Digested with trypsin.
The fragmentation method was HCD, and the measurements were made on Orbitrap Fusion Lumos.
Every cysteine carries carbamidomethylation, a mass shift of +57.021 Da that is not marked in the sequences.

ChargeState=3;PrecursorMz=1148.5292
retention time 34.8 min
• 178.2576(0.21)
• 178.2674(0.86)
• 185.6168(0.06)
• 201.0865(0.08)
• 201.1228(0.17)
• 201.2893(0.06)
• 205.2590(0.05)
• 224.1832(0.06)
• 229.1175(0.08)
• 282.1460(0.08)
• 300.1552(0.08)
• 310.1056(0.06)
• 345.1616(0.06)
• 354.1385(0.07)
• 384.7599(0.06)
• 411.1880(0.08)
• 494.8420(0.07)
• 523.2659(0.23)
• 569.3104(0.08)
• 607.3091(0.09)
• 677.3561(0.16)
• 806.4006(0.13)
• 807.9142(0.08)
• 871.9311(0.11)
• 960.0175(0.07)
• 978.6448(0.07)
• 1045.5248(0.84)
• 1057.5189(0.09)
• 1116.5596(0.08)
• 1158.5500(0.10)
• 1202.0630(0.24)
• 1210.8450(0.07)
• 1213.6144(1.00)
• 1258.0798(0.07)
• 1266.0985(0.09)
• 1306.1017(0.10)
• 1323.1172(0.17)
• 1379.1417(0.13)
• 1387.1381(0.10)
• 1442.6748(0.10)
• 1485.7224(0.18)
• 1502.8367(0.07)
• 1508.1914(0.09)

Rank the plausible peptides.
  EVAENQQNQSSDLEEEKGSQPAPAAESQSSLR 99%

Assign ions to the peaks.
y6 = 677.3561, y7 = 806.4006, y10 = 1045.5248, y10++ = 523.2659, y11 = 1116.5596, y12 = 1213.6144, y12++ = 607.3091, y15 = 1485.7224, y17++ = 871.9311, y20++ = 1057.5189, y22++ = 1158.5500, y23++ = 1202.0630, y24++ = 1266.0985, y25++ = 1323.1172, y26++ = 1387.1381, y28++ = 1508.1914, b2 = 229.1175, b3 = 300.1552, y27-NH3++ = 1442.6748, b3-H2O = 282.1460, b4-H2O = 411.1880, a2 = 201.1228, internal AE = 201.0865

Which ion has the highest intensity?
m/z: 1213.6144 | Ion: y12 | Description: the last 12 residues (PAPAAESQSSLR), charge 1+